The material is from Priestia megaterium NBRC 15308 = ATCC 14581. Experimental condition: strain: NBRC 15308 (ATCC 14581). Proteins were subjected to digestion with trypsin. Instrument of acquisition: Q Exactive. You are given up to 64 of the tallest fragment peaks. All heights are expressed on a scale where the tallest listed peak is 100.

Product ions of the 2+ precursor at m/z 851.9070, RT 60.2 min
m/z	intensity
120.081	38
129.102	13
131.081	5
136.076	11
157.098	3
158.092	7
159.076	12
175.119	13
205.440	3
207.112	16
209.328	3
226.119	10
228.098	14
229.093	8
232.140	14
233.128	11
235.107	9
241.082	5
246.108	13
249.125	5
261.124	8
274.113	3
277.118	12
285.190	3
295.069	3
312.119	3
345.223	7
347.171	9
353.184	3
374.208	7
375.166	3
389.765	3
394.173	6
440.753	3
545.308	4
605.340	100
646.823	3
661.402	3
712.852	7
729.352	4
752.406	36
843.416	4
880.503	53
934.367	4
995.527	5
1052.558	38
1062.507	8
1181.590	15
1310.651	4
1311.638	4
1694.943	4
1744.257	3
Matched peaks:
F immonium 120.081
a2 131.081
Y immonium 136.076
y1-NH3 158.092
b2 159.076
y1 175.119
int SF-CO 207.112
b3-H2O 228.098
y2 232.140
int PY-CO 233.128
int SF 235.107
b3 246.108
int FE-CO 249.125
int PY 261.124
int FE 277.118
y3 345.223
int PYL 374.208
b4-H2O 375.166
y7 2+ 440.753
y5 605.340
y11-H2O 2+ 646.823
y12 2+ 729.352
y6 752.406
y7 880.503
b9-NH3 934.367
y8 995.527
y9 1052.558
y10 1181.590
y11 1310.651
Match: TGSFEEGDKFPYLGR
Assignment confidence: 99%
Molecular formula: C77H111N19O25
Precursor mass error: -0.2 ppm
Matched intensity: 81%
Bonds covered: 12 of 14
Protein: YgjP-like metallopeptidase domain-containing protein (BG04_3498, A0A0B6AK54)
Protein's organism: Priestia megaterium
Order not shown by the fragments: T1-G2, P11-Y12